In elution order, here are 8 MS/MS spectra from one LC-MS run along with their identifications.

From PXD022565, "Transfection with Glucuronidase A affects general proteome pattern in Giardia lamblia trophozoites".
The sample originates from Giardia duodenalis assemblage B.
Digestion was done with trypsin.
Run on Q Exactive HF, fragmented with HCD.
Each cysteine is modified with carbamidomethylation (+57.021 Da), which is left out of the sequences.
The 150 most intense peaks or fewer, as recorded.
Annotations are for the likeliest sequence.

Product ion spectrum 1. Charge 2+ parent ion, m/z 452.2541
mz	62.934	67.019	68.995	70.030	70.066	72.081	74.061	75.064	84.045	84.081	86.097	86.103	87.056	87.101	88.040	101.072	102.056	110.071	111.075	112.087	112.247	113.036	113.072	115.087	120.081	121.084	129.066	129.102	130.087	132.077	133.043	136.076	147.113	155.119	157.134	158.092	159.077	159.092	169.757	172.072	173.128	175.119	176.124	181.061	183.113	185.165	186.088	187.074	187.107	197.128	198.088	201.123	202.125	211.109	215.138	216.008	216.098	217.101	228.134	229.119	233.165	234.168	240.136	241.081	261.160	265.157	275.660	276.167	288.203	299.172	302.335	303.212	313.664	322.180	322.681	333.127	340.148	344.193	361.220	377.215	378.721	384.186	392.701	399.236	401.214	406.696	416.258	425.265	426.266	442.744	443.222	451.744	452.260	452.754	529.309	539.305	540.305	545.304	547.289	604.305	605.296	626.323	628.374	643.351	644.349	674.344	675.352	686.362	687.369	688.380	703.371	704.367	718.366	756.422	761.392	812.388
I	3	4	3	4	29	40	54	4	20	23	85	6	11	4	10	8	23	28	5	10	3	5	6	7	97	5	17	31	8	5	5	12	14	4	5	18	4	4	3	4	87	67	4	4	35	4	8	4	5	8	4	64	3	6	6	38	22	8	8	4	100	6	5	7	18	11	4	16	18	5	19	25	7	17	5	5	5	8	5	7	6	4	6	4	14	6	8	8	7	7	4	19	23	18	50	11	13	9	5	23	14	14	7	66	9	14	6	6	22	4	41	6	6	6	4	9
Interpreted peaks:
175.119,y1 +R
303.212,y2 +K
529.309,y4 +PE
265.157,y4^2
643.351,y5 +N
322.180,y5^2
756.422,y6 +I
378.721,y6^2
261.160,b2 +FI
158.092,y1-17
626.323,y5-17
313.664,y5-17^2
233.165,a2
70.066,immonium P
84.045,immonium E-18
84.081,immonium K-17
86.097,immonium L/I
87.056,immonium N
102.056,immonium E
112.087,immonium R-17
120.081,immonium F
87.101,immonium L/I 13C
121.084,immonium F 13C
176.124,y1 13C
234.168,a2 13C
322.681,y5^2 13C
644.349,y5 13C
Best candidate: FINPEKR
How sure: 0.95
Bonds covered: 5 of 6 | Protein: Uncharacterized protein (QR46_1248, A0A132NXF3) | Species: Giardia duodenalis

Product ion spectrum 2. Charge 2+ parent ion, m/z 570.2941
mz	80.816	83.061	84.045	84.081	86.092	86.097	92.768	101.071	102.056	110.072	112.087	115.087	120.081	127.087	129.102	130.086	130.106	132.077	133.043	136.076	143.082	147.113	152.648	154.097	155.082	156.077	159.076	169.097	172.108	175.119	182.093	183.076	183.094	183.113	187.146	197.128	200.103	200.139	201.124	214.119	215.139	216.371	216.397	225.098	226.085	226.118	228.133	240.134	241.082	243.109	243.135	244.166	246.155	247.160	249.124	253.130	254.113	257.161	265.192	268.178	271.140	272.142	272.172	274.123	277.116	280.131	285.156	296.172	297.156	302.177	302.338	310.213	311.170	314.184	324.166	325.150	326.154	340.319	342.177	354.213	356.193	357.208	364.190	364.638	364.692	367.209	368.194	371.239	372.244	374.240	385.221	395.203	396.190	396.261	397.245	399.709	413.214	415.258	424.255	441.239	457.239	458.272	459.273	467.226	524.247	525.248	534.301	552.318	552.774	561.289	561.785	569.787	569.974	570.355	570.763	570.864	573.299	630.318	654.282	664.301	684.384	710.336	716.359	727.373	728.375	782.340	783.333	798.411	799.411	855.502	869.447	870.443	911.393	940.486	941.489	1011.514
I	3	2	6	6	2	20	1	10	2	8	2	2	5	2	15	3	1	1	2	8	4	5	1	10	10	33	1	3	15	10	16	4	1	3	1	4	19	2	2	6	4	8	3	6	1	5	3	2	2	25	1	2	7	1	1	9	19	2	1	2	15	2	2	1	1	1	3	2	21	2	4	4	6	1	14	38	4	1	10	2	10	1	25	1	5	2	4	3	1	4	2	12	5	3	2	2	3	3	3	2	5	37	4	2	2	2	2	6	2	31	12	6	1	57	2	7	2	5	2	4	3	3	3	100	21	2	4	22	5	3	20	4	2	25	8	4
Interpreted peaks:
175.119,y1 +R
371.239,y3 +PV
458.272,y4 +S
573.299,y5 +D
630.318,y6 +G
727.373,y7 +P
364.190,y7^2
798.411,y8 +A
399.709,y8^2
869.447,y9 +A
940.486,y10 +A
1011.514,y11 +A
200.103,b2 +QA
271.140,b3 +A
342.177,b4 +A
413.214,b5 +A
257.161,y2-17
354.213,y3-17
182.093,b2-18
183.076,b2-17
253.130,b3-18
254.113,b3-17
324.166,b4-18
325.150,b4-17
395.203,b5-18
396.190,b5-17
664.301,b8-18
101.071,a1
172.108,a2
314.184,a4
385.221,a5
561.289,p-18^2
115.087,internal AA-28
127.087,internal PG-28
143.082,internal AA
155.082,internal PG
169.097,internal AP
197.128,internal PV
214.119,internal AAA
226.118,internal APG
240.134,internal AAP
285.156,internal AAAA
297.156,internal AAPG
311.170,internal AAAP
84.045,immonium Q-17
112.087,immonium R-17
183.094,b2-18 13C
272.142,b3 13C
326.154,b4-17 13C
364.692,y7^2 13C
372.244,y3 13C
459.273,y4 13C
561.785,p-18^2 13C
728.375,y7 13C
799.411,y8 13C
870.443,y9 13C
941.489,y10 13C
Best candidate: QAAAAPGDSPVR
How sure: 0.99
Bonds covered: 10 of 11

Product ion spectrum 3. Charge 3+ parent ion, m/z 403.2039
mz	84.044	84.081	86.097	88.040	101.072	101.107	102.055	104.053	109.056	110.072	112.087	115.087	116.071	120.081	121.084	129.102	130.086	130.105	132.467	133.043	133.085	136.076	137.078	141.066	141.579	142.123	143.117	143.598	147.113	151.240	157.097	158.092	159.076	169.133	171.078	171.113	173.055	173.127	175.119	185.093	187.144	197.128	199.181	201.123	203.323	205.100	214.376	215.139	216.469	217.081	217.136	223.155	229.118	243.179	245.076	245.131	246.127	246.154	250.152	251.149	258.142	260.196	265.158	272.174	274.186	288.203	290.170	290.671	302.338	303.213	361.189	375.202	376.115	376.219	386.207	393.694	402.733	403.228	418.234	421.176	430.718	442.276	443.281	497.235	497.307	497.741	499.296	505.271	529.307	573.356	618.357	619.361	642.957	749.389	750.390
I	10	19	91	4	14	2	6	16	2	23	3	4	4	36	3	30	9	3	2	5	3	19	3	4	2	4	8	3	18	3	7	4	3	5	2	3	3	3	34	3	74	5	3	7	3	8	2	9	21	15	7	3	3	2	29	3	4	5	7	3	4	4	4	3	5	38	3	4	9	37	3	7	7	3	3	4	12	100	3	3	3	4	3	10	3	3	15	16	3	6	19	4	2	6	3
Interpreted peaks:
175.119,y1 +R
303.213,y2 +K
418.234,y3 +D
505.271,y4 +S
618.357,y5 +L
749.389,y6 +M
375.202,y6^2
497.235,y8^2 +DE
215.139,b2 +TI
158.092,y1-17
143.598,y2-17^2
430.718,y7-18^2
197.128,b2-18
187.144,a2
376.115,internal DEM
84.044,immonium E-18
84.081,immonium K-17
86.097,immonium L/I
88.040,immonium D
101.107,immonium K
102.055,immonium E
104.053,immonium M
112.087,immonium R-17
497.741,y8^2 13C
619.361,y5 13C
750.390,y6 13C
Best candidate: TIDEMLSDKR
How sure: 0.99
Bonds covered: 7 of 9 | Protein: RNA helicase (QR46_4242, A0A132NNW3) | Species: Giardia duodenalis

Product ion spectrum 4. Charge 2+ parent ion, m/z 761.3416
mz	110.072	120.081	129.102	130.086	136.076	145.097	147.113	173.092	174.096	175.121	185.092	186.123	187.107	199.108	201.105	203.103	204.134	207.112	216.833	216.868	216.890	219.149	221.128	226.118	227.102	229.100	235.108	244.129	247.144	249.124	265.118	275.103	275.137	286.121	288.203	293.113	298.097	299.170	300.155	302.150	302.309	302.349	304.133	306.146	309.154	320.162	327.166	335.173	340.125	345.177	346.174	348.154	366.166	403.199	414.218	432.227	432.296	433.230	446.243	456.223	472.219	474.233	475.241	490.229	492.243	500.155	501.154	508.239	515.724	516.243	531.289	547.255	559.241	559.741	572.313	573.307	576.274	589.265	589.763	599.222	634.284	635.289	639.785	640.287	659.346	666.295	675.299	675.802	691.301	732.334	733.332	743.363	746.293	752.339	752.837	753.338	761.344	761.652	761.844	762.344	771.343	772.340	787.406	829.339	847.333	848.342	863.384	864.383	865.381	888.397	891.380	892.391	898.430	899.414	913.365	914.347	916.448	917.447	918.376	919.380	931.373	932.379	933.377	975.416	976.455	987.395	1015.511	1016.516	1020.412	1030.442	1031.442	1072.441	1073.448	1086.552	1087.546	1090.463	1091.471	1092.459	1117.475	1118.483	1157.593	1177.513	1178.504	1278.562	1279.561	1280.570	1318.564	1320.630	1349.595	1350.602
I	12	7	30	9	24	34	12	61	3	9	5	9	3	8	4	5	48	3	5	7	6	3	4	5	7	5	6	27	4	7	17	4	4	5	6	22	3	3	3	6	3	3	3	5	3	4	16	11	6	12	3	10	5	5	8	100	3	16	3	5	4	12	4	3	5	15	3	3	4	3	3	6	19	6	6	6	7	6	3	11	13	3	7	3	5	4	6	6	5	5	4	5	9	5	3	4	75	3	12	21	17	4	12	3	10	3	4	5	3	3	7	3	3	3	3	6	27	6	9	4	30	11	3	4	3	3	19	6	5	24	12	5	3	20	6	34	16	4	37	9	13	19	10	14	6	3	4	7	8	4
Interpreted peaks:
147.113,y1 +K
204.134,y2 +G
335.173,y3 +M
432.227,y4 +P
547.255,y5 +D
634.284,y6 +S
771.343,y7 +H
931.373,y8 +C
1030.442,y9 +V
515.724,y9^2
1177.513,y10 +F
589.265,y10^2
1278.562,y11 +T
639.785,y11^2
1349.595,y12 +A
675.299,y12^2
173.092,b2 +TA
244.129,b3 +A
345.177,b4 +T
492.243,b5 +F
888.397,b8 +VCH
1090.463,b10 +SD
1318.564,b12 +PM
129.102,y1-18
130.086,y1-17
186.123,y2-18
187.107,y2-17
414.218,y4-18
913.365,y8-18
914.347,y8-17
666.295,y12-18^2
226.118,b3-18
327.166,b4-18
474.233,b5-18
573.307,b6-18
1072.441,b10-18
145.097,a2
752.339,p-18^2
761.344,p^2
201.105,internal PM-28
219.149,internal FV-28
221.128,internal TF-28
229.100,internal PM
247.144,internal FV
249.124,internal TF
286.121,internal PMG
298.097,internal CH
302.150,internal ATF-18
320.162,internal ATF
340.125,internal HSD
500.155,internal CHSD
110.072,immonium H
120.081,immonium F
174.096,b2 13C
433.230,y4 13C
475.241,b5-18 13C
501.154,internal CHSD 13C
589.763,y10^2 13C
635.289,y6 13C
640.287,y11^2 13C
675.802,y12^2 13C
752.837,p-18^2 13C
753.338,p-18^2 13C2
761.844,p^2 13C
762.344,p^2 13C2
772.340,y7 13C
932.379,y8 13C
933.377,y8 13C2
1031.442,y9 13C
1073.448,b10-18 13C
1091.471,b10 13C
1279.561,y11 13C
1280.570,y11 13C2
1350.602,y12 13C
Best candidate: TAATFVCHSDPMGK
How sure: 0.99
Bonds covered: 12 of 13 | Protein: START domain-containing protein (QR46_2414, A0A132NU60) | Species: Giardia duodenalis

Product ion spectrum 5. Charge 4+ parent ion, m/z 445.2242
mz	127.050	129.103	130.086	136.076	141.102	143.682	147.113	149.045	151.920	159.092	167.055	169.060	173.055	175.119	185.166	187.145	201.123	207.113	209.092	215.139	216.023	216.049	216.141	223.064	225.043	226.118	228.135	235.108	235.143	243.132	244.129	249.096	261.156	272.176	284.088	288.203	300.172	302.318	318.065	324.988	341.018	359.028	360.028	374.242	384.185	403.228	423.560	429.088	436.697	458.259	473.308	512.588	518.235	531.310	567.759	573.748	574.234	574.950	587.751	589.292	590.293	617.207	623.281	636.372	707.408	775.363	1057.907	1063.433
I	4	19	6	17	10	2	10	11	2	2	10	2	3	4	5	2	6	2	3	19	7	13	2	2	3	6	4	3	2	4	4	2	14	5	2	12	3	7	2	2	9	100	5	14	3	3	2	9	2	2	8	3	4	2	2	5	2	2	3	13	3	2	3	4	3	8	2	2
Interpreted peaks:
147.113,y1 +K
261.156,y2 +N
374.242,y3 +I
473.308,y4 +V
636.372,y5 +Y
707.408,y6 +A
512.588,y13^3
243.132,b2 +LE
129.103,y1-18
130.086,y1-17
244.129,y2-17
215.139,a2
136.076,immonium Y
216.141,a2 13C
Best candidate: LEGDDEHKFAYVINK
How sure: 0.99
Bonds covered: 7 of 14 | Protein: LSU ribosomal protein L31E (QR46_3223, A0A132NT04) | Species: Giardia duodenalis

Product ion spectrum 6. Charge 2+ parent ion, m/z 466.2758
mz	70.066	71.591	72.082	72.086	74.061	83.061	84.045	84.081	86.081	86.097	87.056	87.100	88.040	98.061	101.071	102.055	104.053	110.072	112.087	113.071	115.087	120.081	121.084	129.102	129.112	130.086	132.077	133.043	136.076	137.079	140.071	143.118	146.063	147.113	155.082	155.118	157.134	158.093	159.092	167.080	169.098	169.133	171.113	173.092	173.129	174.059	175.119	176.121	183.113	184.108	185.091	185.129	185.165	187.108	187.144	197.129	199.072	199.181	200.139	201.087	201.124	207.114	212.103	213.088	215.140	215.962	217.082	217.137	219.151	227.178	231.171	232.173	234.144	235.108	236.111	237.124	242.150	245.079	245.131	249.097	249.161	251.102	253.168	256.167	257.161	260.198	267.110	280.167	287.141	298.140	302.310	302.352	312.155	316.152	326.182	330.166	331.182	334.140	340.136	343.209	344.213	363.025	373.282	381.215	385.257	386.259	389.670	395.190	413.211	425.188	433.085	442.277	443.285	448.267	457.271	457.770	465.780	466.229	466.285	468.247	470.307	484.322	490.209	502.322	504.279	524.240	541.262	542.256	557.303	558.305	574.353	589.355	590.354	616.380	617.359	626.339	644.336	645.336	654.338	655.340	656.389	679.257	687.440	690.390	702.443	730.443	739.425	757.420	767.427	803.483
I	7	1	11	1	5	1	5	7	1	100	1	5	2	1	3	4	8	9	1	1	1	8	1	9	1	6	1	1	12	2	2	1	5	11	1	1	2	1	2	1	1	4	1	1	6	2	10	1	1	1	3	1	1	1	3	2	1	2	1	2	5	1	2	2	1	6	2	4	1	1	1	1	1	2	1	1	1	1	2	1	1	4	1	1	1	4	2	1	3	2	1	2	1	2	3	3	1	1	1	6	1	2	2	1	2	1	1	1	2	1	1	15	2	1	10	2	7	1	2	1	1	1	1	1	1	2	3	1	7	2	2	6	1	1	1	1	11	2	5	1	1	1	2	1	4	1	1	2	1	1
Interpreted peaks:
147.113,y1 +K
260.198,y2 +L
373.282,y3 +L
502.322,y4 +E
589.355,y5 +S
702.443,y6 +L
803.483,y7 +T
129.102,y1-18
130.086,y1-17
343.209,y6-17^2
212.103,b2-18
213.088,b2-17
541.262,b5-18
654.338,b6-18
767.427,b7-18
101.071,a1
457.271,p-18^2
173.129,internal LS-28
183.113,internal LS-18
187.144,internal TL-28
197.129,internal TL-18
199.072,internal SE-18
199.181,internal LL-28
201.124,internal LS
215.140,internal TL
217.082,internal SE
227.178,internal LL
312.155,internal LSE-18
330.166,internal LSE
74.061,immonium T
84.045,immonium E-18
84.081,immonium K-17
86.097,immonium L/I
102.055,immonium E
87.100,immonium L/I 13C
457.770,p-18^2 13C
590.354,y5 13C
655.340,b6-18 13C
Best candidate: QTLSELLK
How sure: 0.99
Bonds covered: 7 of 7 | Protein: LEK1 (QR46_2676, A0A132NTG9) | Species: Giardia duodenalis

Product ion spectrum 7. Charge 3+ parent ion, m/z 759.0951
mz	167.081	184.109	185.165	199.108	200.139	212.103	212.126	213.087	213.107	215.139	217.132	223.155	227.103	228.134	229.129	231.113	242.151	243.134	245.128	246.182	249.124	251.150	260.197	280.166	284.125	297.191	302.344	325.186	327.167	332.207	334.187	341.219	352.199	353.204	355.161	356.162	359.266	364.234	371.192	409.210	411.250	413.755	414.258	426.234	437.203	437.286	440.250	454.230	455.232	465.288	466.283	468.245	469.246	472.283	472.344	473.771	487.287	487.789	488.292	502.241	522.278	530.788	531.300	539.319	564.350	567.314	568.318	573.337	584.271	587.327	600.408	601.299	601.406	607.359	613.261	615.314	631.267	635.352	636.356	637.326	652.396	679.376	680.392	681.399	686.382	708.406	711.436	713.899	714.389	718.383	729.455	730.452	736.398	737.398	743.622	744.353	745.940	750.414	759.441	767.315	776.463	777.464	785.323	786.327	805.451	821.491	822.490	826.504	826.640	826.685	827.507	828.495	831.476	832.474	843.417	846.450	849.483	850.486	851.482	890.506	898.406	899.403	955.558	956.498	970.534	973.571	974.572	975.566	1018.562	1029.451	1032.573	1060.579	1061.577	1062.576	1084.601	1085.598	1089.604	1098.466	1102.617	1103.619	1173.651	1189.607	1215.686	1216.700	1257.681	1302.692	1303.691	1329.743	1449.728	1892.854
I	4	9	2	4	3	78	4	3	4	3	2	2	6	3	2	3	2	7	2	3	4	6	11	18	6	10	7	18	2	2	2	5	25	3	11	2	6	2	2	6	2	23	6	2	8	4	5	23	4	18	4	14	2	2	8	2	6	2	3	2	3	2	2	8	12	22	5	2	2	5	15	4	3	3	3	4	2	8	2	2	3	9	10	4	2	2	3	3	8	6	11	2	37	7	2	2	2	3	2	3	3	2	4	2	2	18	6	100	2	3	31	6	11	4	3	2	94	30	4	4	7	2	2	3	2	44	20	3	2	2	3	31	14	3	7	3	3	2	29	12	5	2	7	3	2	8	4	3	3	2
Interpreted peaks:
260.197,y2 +LK
359.266,y3 +V
472.344,y4 +L
600.408,y6 +GA
729.455,y7 +E
826.504,y8 +P
413.755,y8^2
973.571,y9 +F
487.287,y9^2
1102.617,y10 +E
1215.686,y11 +I
1329.743,y12 +N
713.899,y13^2 +P
215.139,b2 +TI
352.199,b3 +H
465.288,b4 +I
564.350,b5 +V
679.376,b6 +D
736.398,b7 +G
849.483,b8 +L
473.771,b9^2 +P
1060.579,b10 +N
530.788,b10^2
1173.651,b11 +I
1302.692,b12 +E
711.436,y7-18
955.558,y9-18
1084.601,y10-18
334.187,b3-18
718.383,b7-18
831.476,b8-18
522.278,b10-17^2
437.286,a4
708.406,a7
821.491,a8
184.109,internal PN-28
199.108,internal PE-28
200.139,internal NI-28
212.103,internal PN
217.132,internal FP-28
223.155,internal IH-28
227.103,internal PE
228.134,internal NI
242.151,internal GAL
243.134,internal IE
245.128,internal FP
251.150,internal IH
284.125,internal PEG
325.186,internal LPN
341.219,internal GALV
355.161,internal PEGA
364.234,internal IHI
371.192,internal EGAL
454.230,internal PNIE
468.245,internal PEGAL
567.314,internal PEGALV
601.299,internal PNIEF
213.107,internal PN 13C
353.204,b3 13C
356.162,internal PEGA 13C
414.258,y8^2 13C
455.232,internal PNIE 13C
469.246,internal PEGAL 13C
487.789,y9^2 13C
568.318,internal PEGALV 13C
730.452,y7 13C
737.398,b7 13C
822.490,a8 13C
827.507,y8 13C
832.474,b8-18 13C
850.486,b8 13C
851.482,b8 13C2
974.572,y9 13C
1061.577,b10 13C
1062.576,b10 13C2
1085.598,y10-18 13C
1103.619,y10 13C
1216.700,y11 13C
1303.691,b12 13C
Best candidate: TIHIVDGLPNIEFPEGALVLK
How sure: 0.99
Bonds covered: 17 of 20

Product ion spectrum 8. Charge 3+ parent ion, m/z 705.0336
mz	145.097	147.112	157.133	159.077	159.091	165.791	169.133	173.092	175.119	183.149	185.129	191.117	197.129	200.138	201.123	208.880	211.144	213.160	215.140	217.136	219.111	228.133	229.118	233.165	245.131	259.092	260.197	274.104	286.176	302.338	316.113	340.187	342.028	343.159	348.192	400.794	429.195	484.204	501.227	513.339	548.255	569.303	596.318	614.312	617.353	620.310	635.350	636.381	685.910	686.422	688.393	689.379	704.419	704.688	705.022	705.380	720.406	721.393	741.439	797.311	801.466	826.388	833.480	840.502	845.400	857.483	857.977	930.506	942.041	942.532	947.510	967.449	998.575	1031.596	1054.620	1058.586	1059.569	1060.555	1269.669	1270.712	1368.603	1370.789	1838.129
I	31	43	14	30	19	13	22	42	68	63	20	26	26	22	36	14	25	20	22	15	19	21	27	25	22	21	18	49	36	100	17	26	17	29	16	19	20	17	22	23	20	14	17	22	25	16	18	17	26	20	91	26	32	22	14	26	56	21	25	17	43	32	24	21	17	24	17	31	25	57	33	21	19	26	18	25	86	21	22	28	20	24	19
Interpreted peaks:
147.112,y1 +K
260.197,y2 +I
617.353,y5 +DEI
688.393,y6 +A
801.466,y7 +I
930.506,y8 +E
1059.569,y9 +E
1269.669,y11 +PI
635.350,y11^2
159.077,b2 +SA
274.104,b3 +D
501.227,b5 +IN
614.312,b6 +L
484.204,b5-17
826.388,b8-18
316.113,internal ADE
340.187,internal PIE
343.159,internal DIN
429.195,internal EIAD
Best candidate: SADINLETPIEEIADEIIK
How sure: 0.99
Bonds covered: 12 of 18